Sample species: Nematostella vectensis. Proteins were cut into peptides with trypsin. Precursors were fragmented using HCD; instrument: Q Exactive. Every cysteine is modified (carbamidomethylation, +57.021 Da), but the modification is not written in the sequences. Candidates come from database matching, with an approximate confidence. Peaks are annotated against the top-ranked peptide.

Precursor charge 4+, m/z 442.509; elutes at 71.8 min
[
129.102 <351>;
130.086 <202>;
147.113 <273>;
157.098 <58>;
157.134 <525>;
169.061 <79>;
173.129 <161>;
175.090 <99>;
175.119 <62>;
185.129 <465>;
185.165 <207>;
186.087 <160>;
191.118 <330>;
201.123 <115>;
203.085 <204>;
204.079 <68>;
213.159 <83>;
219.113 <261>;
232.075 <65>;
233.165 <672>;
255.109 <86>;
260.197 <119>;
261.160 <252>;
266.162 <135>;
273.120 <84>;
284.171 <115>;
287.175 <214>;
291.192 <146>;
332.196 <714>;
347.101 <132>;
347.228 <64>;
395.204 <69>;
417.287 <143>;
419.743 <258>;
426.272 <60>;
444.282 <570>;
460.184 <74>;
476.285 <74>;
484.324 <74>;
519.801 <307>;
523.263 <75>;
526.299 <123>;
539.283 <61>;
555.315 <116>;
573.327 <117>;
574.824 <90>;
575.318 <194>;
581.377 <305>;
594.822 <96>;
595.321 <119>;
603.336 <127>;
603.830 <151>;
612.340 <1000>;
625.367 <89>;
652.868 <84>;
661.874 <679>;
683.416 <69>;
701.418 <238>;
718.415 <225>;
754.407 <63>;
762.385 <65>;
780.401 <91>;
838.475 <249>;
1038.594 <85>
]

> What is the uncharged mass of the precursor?
1766.007 Da, from (m/z − 1.00728) × 4.

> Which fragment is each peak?
147.113 is y1 +K, 260.197 is y2 +L, 347.228 is y3 +S, 444.282 is y4 +P, 573.327 is y5 +E, 701.418 is y6 +K, 838.475 is y7 +H, 419.743 is y7²⁺, 476.285 is y8²⁺ +L, 1038.594 is y9 +S, 519.801 is y9²⁺, 612.340 is y11²⁺ +GQ, 661.874 is y12²⁺ +V, 718.415 is y13²⁺ +L, 185.129 is b2 +LA, 332.196 is b3 +F, 129.102 is y1-H2O, 130.086 is y1-NH3, 426.272 is y4-H2O, 555.315 is y5-H2O, 574.824 is y10-H2O²⁺, 575.318 is y10-NH3²⁺, 603.336 is y11-H2O²⁺, 603.830 is y11-NH3²⁺, 652.868 is y12-H2O²⁺, 157.134 is a2, 157.098 is internal-VG, 173.129 is internal-SL-CO, 185.165 is internal-LV-CO, 186.087 is internal-GQ, 191.118 is internal-AF-CO, 201.123 is internal-SL, 213.159 is internal-LV, 219.113 is internal-AF, 233.165 is internal-FL-CO, 255.109 is internal-GQS-H2O, 261.160 is internal-FL, 266.162 is internal-HK, 273.120 is internal-GQS, 395.204 is internal-HKE

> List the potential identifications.
LAFLVGQSLHKEPSLK - 99%
Further peaks fit a co-eluting peptide: ICADLEVLEHK (3+, m/z 442.90): 284.171 is y2, 460.184 is b4, 526.299 is y4, 625.367 is y5, 754.407 is y6